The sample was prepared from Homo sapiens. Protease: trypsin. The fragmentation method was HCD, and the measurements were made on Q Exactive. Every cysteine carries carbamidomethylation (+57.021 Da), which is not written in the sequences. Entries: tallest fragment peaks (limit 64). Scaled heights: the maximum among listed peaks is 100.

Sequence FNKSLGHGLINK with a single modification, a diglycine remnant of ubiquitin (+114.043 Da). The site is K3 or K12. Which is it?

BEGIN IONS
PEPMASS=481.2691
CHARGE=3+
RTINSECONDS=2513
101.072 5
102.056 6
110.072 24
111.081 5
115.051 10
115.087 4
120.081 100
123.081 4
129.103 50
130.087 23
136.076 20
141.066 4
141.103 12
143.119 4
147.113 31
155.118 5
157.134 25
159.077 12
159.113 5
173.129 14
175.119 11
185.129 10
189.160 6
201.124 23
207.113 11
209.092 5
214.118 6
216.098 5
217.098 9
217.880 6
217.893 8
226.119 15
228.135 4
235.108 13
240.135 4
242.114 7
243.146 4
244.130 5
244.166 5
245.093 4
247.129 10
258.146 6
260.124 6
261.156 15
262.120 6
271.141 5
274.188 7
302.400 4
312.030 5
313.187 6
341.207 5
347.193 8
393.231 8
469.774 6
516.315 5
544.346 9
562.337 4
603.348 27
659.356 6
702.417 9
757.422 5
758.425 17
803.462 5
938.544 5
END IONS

The modification resides on K3; written in full, FNK(+114.04)SLGHGLINK. The assignment to K3 agrees with y1 at 147.113, y9^2 at 469.774 and y5 at 544.346, while the assignment to K12 does not.

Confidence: 99%
Interpreted peaks: 147.11 is y1 | 261.16 is y2 | 244.17 is y4^2 | 544.35 is y5 | 341.21 is y6^2 | 938.54 is y9 | 469.77 is y9^2 | 262.12 is b2 | 129.10 is y1-18 | 130.09 is y1-17 | 243.15 is y2-18 | 244.13 is y2-17 | 245.09 is b2-17 | 240.14 is int(SLG-18) | 258.15 is int(SLG) | 110.07 is imm(H) | 120.08 is imm(F)